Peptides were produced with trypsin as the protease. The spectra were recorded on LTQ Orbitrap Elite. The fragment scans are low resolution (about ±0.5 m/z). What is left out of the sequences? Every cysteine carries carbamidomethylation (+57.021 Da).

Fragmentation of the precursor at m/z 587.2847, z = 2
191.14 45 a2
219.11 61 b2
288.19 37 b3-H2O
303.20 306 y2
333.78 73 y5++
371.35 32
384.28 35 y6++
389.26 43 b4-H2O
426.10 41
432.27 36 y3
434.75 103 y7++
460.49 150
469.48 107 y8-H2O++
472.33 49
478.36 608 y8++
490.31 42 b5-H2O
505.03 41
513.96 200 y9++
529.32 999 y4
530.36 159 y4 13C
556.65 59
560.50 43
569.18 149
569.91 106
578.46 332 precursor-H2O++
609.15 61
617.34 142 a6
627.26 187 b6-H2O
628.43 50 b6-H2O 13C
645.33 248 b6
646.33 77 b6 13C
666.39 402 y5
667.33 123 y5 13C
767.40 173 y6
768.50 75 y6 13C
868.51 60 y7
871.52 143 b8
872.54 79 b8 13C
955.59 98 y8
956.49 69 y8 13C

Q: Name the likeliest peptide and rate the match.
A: FASTTHPEQR
Estimated confidence: almost certain

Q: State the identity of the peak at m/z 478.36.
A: mz=478.36; ion=y8++; description=the last 8 residues (STTHPEQR), charge 2+

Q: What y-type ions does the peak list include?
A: y2, y3, y4, y5, y6, y7, y8 and y9.

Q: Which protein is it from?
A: Uncharacterized protein (Tb07.13M20.300, Q57YB5), residues 1129 to 1138.

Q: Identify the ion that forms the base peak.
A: m/z 529.32 is identified as y4, representing the last 4 residues (PEQR), charge 1+.